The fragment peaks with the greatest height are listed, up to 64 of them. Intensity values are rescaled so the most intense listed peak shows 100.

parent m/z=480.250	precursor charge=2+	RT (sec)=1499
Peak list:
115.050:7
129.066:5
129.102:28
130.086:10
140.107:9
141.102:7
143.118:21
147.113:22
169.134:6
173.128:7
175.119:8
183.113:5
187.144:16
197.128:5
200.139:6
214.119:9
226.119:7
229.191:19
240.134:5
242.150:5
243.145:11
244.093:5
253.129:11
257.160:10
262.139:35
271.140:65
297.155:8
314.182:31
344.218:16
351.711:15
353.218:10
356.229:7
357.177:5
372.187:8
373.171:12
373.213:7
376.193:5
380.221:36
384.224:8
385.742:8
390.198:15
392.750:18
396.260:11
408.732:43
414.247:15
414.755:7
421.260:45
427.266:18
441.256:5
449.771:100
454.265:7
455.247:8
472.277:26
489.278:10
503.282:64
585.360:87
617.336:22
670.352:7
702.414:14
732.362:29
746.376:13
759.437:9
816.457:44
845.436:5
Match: GAVDGALNSR (90%)
Mods: none
Formula: C38H66N14O15
Calculated mass: 958.4832 Da
Share of listed intensity explained: 7%
Backbone bonds with an ion: 6 of 9
From protein: Monooxygenase involved in coenzyme Q (Ubiquinone) biosynthesis (A0A0F7SY52)
Organism: Phaffia rhodozyma
Peaks accounted for: 175.12 -> y1, 376.19 -> y3, 489.28 -> y4, 617.34 -> y6, 732.36 -> y7, 129.07 -> b2, 200.14 -> a3

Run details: organism=Phaffia rhodozyma. Sample details: strain: CBS 6938; material: cells; time: 12 h culture; extract: K-ε-GG ubiquitin remnant peptide enrichment. The protease here was trypsin. Instrument and fragmentation method: Q Exactive HF-X, HCD.